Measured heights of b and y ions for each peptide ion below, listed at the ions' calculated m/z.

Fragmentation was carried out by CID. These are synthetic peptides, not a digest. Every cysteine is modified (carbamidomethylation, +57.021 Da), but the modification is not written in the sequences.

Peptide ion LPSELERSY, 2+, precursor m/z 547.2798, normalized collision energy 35
<peaks>
182.0812 ... 24 y1
211.1441 ... 57 b2
269.1132 ... 25 y2
298.1761 ... 13 b3
334.1741 ... 8 y5 2+
413.2269 ... 23 b7 2+
425.2143 ... 67 y3
427.2187 ... 51 b4
442.2114 ... 27 y7 2+
456.7429 ... 60 b8 2+
490.7378 ... 999 y8 2+
540.3028 ... 14 b5
554.2569 ... 101 y4
667.3409 ... 165 y5
669.3454 ... 18 b6
796.3835 ... 64 y6
825.4465 ... 23 b7
883.4156 ... 258 y7
912.4785 ... 21 b8
980.4683 ... 61 y8
</peaks>

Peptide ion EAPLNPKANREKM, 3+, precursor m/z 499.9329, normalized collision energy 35
<peaks>
150.0583 ... 25 y1
201.0870 ... 27 b2
204.1016 ... 1 y3 2+
278.1533 ... 27 y2
282.1521 ... 6 y4 2+
298.1397 ... 4 b3
339.1736 ... 12 y5 2+
374.6922 ... 46 y6 2+
407.1959 ... 25 y3
411.2238 ... 17 b4
411.2294 ... 17 b8 2+
438.7396 ... 40 y7 2+
468.2509 ... 194 b9 2+
487.2660 ... 999 y8 2+
525.2667 ... 5 b5
544.2875 ... 296 y9 2+
546.3015 ... 5 b10 2+
563.2970 ... 9 y4
600.8295 ... 289 y10 2+
610.8228 ... 43 b11 2+
622.3195 ... 3 b6
649.3559 ... 509 y11 2+
674.8702 ... 317 b12 2+
684.8745 ... 12 y12 2+
748.3770 ... 25 y6
750.4145 ... 7 b7
821.4516 ... 1 b8
935.4945 ... 1 b9
973.5248 ... 2 y8
</peaks>

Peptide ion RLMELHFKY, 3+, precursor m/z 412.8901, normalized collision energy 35
<peaks>
135.5999 ... 1 b2 2+
182.0812 ... 150 y1
201.1201 ... 3 b3 2+
229.1259 ... 2 y3 2+
265.6414 ... 7 b4 2+
270.1924 ... 36 b2
297.6554 ... 389 y4 2+
310.1761 ... 37 y2
322.1834 ... 4 b5 2+
354.1974 ... 999 y5 2+
390.7129 ... 385 b6 2+
401.2329 ... 224 b3
418.7187 ... 2 y6 2+
457.2445 ... 279 y3
464.2471 ... 125 b7 2+
484.2390 ... 5 y7 2+
528.2946 ... 285 b8 2+
530.2755 ... 833 b4
540.7809 ... 16 y8 2+
594.3035 ... 177 y4
643.3596 ... 339 b5
707.3875 ... 15 y5
780.4185 ... 78 b6
836.4301 ... 6 y6
927.4869 ... 30 b7
967.4706 ... 5 y7
1080.5547 ... 1 y8
</peaks>

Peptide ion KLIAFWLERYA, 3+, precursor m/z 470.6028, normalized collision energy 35
<peaks>
205.1133 ... 1 y3 2+
242.1863 ... 13 b2
253.1183 ... 31 y2
269.6346 ... 31 y4 2+
287.1916 ... 6 b5 2+
326.1767 ... 452 y5 2+
355.2704 ... 77 b3
380.2312 ... 460 b6 2+
409.2194 ... 126 y3
419.2163 ... 269 y6 2+
426.3075 ... 81 b4
436.7733 ... 664 b7 2+
492.7505 ... 33 y7 2+
501.2946 ... 97 b8 2+
528.2691 ... 45 y8 2+
538.2620 ... 999 y4
573.3759 ... 298 b5
579.3452 ... 194 b9 2+
584.8111 ... 18 y9 2+
641.3531 ... 14 y10 2+
651.3461 ... 461 y5
660.8768 ... 331 b10 2+
759.4552 ... 432 b6
837.4254 ... 21 y6
872.5392 ... 29 b7
984.4938 ... 1 y7
1055.5309 ... 1 y8
</peaks>

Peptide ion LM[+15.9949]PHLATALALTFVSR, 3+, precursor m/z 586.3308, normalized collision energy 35
<peaks>
175.1190 ... 21 y1
181.1133 ... 2 y3 2+
248.1228 ... 4 b4 2+
261.1267 ... 49 b2
262.1510 ... 108 y2
304.6649 ... 6 b5 2+
305.1714 ... 26 y5 2+
340.1834 ... 25 b6 2+
358.1795 ... 14 b3
361.2194 ... 305 y3
390.7073 ... 21 b7 2+
397.2320 ... 15 y7 2+
426.2258 ... 119 b8 2+
453.7740 ... 41 y8 2+
482.7679 ... 205 b9 2+
489.2926 ... 45 y9 2+
508.2878 ... 609 y4
518.2864 ... 999 b10 2+
539.8164 ... 22 y10 2+
574.8284 ... 955 b11 2+
575.3350 ... 955 y11 2+
608.3225 ... 10 b5
609.3355 ... 656 y5
625.3523 ... 712 b12 2+
679.3596 ... 25 b6
698.8865 ... 210 b13 2+
700.4064 ... 40 y13 2+
722.4196 ... 386 y6
748.4207 ... 446 b14 2+
748.9328 ... 446 y14 2+
780.4073 ... 22 b7
791.9367 ... 224 b15 2+
793.4567 ... 199 y7
822.4505 ... 16 y15 2+
851.4444 ... 97 b8
906.5407 ... 33 y8
964.5284 ... 48 b9
977.5778 ... 9 y9
1035.5656 ... 120 b10
1078.6255 ... 5 y10
1148.6497 ... 14 b11
1149.6626 ... 8 y11
</peaks>

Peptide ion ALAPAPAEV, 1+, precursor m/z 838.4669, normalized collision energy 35
<peaks>
247.1288 ... 7 y2
256.1656 ... 1 b3
318.1660 ... 5 y3
353.2183 ... 11 b4
415.2187 ... 590 y4
424.2554 ... 53 b5
486.2558 ... 22 y5
521.3082 ... 19 b6
583.3086 ... 999 y6
592.3453 ... 132 b7
654.3457 ... 365 y7
721.3879 ... 335 b8
767.4298 ... 2 y8
</peaks>

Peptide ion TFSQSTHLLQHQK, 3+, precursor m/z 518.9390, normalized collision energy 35
<peaks>
147.1128 ... 3 y1
206.6188 ... 2 y3 2+
249.1234 ... 999 b2
270.6481 ... 4 y4 2+
275.1714 ... 57 y2
327.1901 ... 12 y5 2+
336.1554 ... 73 b3
383.7321 ... 36 y6 2+
395.1799 ... 30 b7 2+
412.2303 ... 61 y3
452.2616 ... 45 y7 2+
464.2140 ... 62 b4
540.2889 ... 68 y4
546.3015 ... 618 y9 2+
551.2460 ... 55 b5
572.2933 ... 30 b10 2+
610.3307 ... 523 y10 2+
640.8228 ... 107 b11 2+
652.2937 ... 17 b6
704.8521 ... 112 b12 2+
766.4570 ... 59 y6
789.3526 ... 21 b7
902.4366 ... 11 b8
903.5159 ... 18 y7
1015.5208 ... 7 b9
1091.5956 ... 11 y9
1143.5793 ... 4 b10
1219.6542 ... 1 y10
1280.6382 ... 1 b11
</peaks>

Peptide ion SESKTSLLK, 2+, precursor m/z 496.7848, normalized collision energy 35
<peaks>
147.1128 ... 53 y1
217.0819 ... 168 b2
260.1969 ... 50 y2
267.1319 ... 1 b5 2+
281.1840 ... 11 y5 2+
304.1139 ... 35 b3
345.2314 ... 54 y6 2+
367.1900 ... 29 b7 2+
373.2809 ... 40 y3
388.7475 ... 999 y7 2+
432.2089 ... 81 b4
453.2687 ... 87 y8 2+
460.3130 ... 171 y4
533.2566 ... 71 b5
561.3607 ... 280 y5
620.2886 ... 40 b6
689.4556 ... 88 y6
733.3727 ... 120 b7
776.4876 ... 582 y7
846.4567 ... 250 b8
905.5302 ... 13 y8
</peaks>

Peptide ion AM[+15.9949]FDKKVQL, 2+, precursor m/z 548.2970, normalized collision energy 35
<peaks>
219.0798 ... 493 b2
244.1656 ... 29 y4 2+
260.1605 ... 193 y2
305.1387 ... 1 b5 2+
308.2130 ... 24 y5 2+
359.2289 ... 101 y3
366.1482 ... 128 b3
369.1862 ... 25 b6 2+
418.7204 ... 59 b7 2+
439.2607 ... 592 y7 2+
481.1751 ... 597 b4
482.7497 ... 639 b8 2+
487.3239 ... 224 y4
512.7784 ... 427 y8 2+
609.2701 ... 72 b5
615.4188 ... 703 y5
730.4457 ... 416 y6
737.3651 ... 287 b6
836.4335 ... 597 b7
877.5142 ... 999 y7
964.4921 ... 15 b8
1024.5496 ... 4 y8
</peaks>

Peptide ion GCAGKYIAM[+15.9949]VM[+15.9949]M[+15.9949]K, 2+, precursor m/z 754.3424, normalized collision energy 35
<peaks>
218.0594 ... 14 b2
289.0965 ... 173 b3
294.1482 ... 107 y2
319.1418 ... 6 b6 2+
346.1180 ... 195 b4
411.2024 ... 109 b8 2+
436.2079 ... 26 y7 2+
441.1836 ... 211 y3
474.2129 ... 308 b5
534.2543 ... 130 b10 2+
540.2520 ... 277 y4
581.7871 ... 333 y9 2+
610.2978 ... 288 y10 2+
637.2762 ... 688 b6
645.8163 ... 485 y11 2+
681.2897 ... 401 b12 2+
687.2874 ... 298 y5
725.8317 ... 93 y12 2+
758.3245 ... 47 y6
821.3975 ... 332 b8
871.4086 ... 441 y7
968.4329 ... 220 b9
1034.4719 ... 821 y8
1067.5012 ... 310 b10
1162.5669 ... 999 y9
1214.5366 ... 124 b11
1219.5884 ... 118 y10
1290.6255 ... 81 y11
1361.5720 ... 711 b12
</peaks>